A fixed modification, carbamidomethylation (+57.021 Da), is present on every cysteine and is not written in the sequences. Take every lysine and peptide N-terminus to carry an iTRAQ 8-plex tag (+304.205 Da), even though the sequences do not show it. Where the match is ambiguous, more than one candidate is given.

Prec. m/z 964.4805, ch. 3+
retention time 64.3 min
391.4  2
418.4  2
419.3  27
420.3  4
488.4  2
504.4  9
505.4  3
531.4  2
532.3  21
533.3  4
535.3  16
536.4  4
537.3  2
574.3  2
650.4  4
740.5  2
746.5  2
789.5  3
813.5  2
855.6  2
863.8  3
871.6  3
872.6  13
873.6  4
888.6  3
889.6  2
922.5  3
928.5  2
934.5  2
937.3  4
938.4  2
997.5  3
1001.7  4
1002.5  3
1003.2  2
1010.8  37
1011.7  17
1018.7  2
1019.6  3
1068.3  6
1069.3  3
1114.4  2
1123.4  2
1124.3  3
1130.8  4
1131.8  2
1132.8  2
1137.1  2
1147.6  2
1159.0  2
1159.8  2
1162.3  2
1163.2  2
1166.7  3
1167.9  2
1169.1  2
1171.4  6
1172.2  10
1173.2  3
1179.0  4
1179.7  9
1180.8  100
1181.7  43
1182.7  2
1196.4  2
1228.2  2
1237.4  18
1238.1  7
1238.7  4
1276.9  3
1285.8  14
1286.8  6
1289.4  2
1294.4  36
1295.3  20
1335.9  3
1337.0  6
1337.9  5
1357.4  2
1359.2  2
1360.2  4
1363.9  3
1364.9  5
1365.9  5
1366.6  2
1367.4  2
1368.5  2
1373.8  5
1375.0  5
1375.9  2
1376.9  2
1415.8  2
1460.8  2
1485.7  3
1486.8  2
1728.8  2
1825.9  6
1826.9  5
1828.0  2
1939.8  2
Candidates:
- NIPQDFFTFNSEEIVRDLSCR: 99%
Molecular formula: C120[13C]7H195N34[15N]O40S
Monoisotopic mass: 2890.4226 Da
Mass error: -1.0 ppm
Explained intensity: 44%
Cleavages seen: 9 of 20
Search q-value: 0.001
Neutral mass: 2890.420 Da
Order not fixed by the main ion series: P3-Q4, T8-E12, E13-R16, L18-R21
Assignments:
419.3,b1+
420.3,b1+ isotope
504.4,a2+
532.3,b2+
533.3,b2+ isotope
535.3,y4+
536.4,y4+ isotope
650.4,y5+
872.6,b5+
873.6,b5+ isotope
1010.8,y16++
1019.6,b6+
1068.3,y17++
1147.6,y9+
1166.7,b7+
1167.9,b7+ isotope
1180.8,y19++
1237.4,y20++

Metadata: The sample was obtained from Rattus rattus. Enzymatic digestion was performed using trypsin. These are CID spectra acquired on LTQ Orbitrap Velos. Fragment m/z values are accurate only to about 0.5.